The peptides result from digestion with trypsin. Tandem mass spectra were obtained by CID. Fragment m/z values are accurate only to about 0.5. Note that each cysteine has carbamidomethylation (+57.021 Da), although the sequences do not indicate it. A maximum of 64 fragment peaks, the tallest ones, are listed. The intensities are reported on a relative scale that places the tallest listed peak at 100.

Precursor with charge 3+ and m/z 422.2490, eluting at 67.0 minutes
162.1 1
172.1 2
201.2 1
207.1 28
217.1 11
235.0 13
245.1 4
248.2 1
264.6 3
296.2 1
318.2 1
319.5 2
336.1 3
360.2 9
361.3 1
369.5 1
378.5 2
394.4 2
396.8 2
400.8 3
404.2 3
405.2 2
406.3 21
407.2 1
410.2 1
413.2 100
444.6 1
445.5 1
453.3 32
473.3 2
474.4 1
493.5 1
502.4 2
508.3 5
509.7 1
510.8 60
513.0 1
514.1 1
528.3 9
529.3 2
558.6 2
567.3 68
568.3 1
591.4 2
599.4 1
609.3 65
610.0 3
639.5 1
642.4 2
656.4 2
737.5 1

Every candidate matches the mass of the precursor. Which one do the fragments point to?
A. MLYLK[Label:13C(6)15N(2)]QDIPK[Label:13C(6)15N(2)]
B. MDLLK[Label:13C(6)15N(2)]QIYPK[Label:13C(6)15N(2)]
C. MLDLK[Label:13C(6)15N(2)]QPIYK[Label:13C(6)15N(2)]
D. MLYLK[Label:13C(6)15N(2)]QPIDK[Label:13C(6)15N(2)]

(C)
Matched b and y ions per candidate: 3 for A, 12 for B, 15 for C and 3 for D.

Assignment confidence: 0.99
Assignments: 217.1 = a2+, 245.1 = b2+, 264.6 = y4++, 360.2 = b3+, 361.3 = b3+ iso1, 396.8 = y6++, 413.2 = y3-H2O+, 453.3 = y7++, 510.8 = y8++, 528.3 = y4+, 529.3 = y4+ iso1, 567.3 = y9++, 591.4 = b5-H2O+, 609.3 = b5+, 656.4 = y5+